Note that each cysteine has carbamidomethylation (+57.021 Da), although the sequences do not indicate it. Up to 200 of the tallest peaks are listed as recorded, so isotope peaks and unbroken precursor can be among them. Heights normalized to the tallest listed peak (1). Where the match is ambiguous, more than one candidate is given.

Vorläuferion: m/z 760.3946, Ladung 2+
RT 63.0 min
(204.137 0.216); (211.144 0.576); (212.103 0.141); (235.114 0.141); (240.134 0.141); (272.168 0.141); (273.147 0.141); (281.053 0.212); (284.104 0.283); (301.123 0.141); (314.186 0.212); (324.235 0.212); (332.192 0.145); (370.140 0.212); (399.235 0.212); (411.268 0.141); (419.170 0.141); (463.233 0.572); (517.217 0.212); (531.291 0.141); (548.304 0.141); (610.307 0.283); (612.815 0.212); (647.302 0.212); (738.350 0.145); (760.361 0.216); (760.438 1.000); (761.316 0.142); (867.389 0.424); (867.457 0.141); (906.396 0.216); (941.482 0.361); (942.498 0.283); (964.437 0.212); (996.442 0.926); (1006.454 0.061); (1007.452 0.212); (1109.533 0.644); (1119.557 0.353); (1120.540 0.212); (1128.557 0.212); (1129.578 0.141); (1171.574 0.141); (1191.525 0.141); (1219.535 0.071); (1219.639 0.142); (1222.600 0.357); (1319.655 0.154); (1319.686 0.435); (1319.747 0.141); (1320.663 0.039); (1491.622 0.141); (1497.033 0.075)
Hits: {"ISPLLEEQFMQGK": "99%"}
Modifications: none
Formula: C68H110N16O21S
Mass error: -0.4 ppm
Explained intensity: 32%
Bond coverage: 10 of 12
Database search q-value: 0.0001
Annotation: 204.137 y2, 332.192 y3, 411.268 b4, 463.233 y4, 610.307 y5, 738.350 y6, 867.389 y7, 996.442 y8, 1109.533 y9, 1171.574 b10-NH3, 1222.600 y10, 1319.655 y11, 1320.663 y11+i

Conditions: Sample origin: Oncorhynchus mykiss. The sample: material: posterior intestinal mucosa; treatment: Yersinia ruckeri biotype 1 (CSF007-82) bath exposure; time: 3 days post exposure; extract: FASP tryptic digest. The proteins were cleaved with trypsin. Data acquired on TripleTOF 5600.